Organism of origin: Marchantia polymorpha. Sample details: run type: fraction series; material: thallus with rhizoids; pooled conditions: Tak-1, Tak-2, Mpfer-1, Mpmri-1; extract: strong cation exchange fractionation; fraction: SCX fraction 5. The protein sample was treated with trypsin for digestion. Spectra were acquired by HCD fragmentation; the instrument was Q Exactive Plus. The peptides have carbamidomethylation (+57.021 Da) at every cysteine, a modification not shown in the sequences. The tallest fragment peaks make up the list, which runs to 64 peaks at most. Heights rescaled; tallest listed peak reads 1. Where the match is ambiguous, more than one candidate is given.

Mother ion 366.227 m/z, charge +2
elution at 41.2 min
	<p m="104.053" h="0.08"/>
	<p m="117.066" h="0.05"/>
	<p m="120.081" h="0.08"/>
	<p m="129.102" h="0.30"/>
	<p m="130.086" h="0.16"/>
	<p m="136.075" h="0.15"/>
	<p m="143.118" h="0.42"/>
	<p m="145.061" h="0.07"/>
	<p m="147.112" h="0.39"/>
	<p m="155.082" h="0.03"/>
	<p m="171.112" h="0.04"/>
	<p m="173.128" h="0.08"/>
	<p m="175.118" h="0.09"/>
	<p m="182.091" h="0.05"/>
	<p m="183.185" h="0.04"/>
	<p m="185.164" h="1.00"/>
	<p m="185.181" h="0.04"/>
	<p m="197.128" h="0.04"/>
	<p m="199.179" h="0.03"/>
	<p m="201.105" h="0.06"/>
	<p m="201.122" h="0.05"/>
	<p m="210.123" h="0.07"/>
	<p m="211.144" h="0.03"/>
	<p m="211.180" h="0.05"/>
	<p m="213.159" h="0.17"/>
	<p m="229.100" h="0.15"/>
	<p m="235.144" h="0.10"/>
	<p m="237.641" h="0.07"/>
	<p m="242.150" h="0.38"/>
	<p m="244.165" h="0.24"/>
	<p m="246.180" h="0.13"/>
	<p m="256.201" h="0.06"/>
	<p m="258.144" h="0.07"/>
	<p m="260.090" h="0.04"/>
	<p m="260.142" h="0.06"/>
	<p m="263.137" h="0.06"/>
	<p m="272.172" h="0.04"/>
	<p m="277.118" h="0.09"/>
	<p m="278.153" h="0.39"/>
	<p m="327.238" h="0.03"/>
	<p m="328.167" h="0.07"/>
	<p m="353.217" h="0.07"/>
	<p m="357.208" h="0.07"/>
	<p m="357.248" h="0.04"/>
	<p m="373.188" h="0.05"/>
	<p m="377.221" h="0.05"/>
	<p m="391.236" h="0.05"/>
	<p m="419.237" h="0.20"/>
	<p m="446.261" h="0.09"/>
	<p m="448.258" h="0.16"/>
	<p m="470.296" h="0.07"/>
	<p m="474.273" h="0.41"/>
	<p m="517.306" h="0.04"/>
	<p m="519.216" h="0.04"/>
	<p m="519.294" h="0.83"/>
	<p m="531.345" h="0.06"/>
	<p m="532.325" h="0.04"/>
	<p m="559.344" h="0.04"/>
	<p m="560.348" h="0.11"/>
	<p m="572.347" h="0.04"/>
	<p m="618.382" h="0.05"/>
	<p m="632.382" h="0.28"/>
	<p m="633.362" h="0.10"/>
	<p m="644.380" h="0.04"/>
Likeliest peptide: VIAGIMK (0.75); VLAGIMK (0.20)
Observed mass: 730.439 Da
Fragment matches (top candidate):
	<p m="104.053" h="0.08"/> <imm. M>
	<p m="117.066" h="0.05"/> <?>
	<p m="120.081" h="0.08"/> <?>
	<p m="129.102" h="0.30"/> <y(1)-H2O>
	<p m="130.086" h="0.16"/> <y(1)-NH3>
	<p m="136.075" h="0.15"/> <?>
	<p m="143.118" h="0.42"/> <int(GI-CO)>
	<p m="145.061" h="0.07"/> <?>
	<p m="147.112" h="0.39"/> <y(1)>
	<p m="155.082" h="0.03"/> <?>
	<p m="171.112" h="0.04"/> <int(GI)>
	<p m="173.128" h="0.08"/> <?>
	<p m="175.118" h="0.09"/> <?>
	<p m="182.091" h="0.05"/> <?>
	<p m="183.185" h="0.04"/> <?>
	<p m="185.164" h="1.00"/> <a(2)>
	<p m="185.181" h="0.04"/> <?>
	<p m="197.128" h="0.04"/> <?>
	<p m="199.179" h="0.03"/> <?>
	<p m="201.105" h="0.06"/> <?>
	<p m="201.122" h="0.05"/> <?>
	<p m="210.123" h="0.07"/> <?>
	<p m="211.144" h="0.03"/> <?>
	<p m="211.180" h="0.05"/> <?>
	<p m="213.159" h="0.17"/> <b(2)>
	<p m="229.100" h="0.15"/> <?>
	<p m="235.144" h="0.10"/> <?>
	<p m="237.641" h="0.07"/> <?>
	<p m="242.150" h="0.38"/> <int(IAG)>
	<p m="244.165" h="0.24"/> <?>
	<p m="246.180" h="0.13"/> <?>
	<p m="256.201" h="0.06"/> <a(3)>
	<p m="258.144" h="0.07"/> <?>
	<p m="260.090" h="0.04"/> <?>
	<p m="260.142" h="0.06"/> <y(2)-H2O>
	<p m="263.137" h="0.06"/> <?>
	<p m="272.172" h="0.04"/> <?>
	<p m="277.118" h="0.09"/> <?>
	<p m="278.153" h="0.39"/> <y(2)>
	<p m="327.238" h="0.03"/> <?>
	<p m="328.167" h="0.07"/> <?>
	<p m="353.217" h="0.07"/> <?>
	<p m="357.208" h="0.07"/> <?>
	<p m="357.248" h="0.04"/> <?>
	<p m="373.188" h="0.05"/> <int(AGIM)>
	<p m="377.221" h="0.05"/> <?>
	<p m="391.236" h="0.05"/> <y(3)>
	<p m="419.237" h="0.20"/> <?>
	<p m="446.261" h="0.09"/> <?>
	<p m="448.258" h="0.16"/> <y(4)>
	<p m="470.296" h="0.07"/> <?>
	<p m="474.273" h="0.41"/> <?>
	<p m="517.306" h="0.04"/> <?>
	<p m="519.216" h="0.04"/> <?>
	<p m="519.294" h="0.83"/> <y(5)>
	<p m="531.345" h="0.06"/> <?>
	<p m="532.325" h="0.04"/> <?>
	<p m="559.344" h="0.04"/> <?>
	<p m="560.348" h="0.11"/> <?>
	<p m="572.347" h="0.04"/> <?>
	<p m="618.382" h="0.05"/> <?>
	<p m="632.382" h="0.28"/> <y(6)>
	<p m="633.362" h="0.10"/> <?>
	<p m="644.380" h="0.04"/> <?>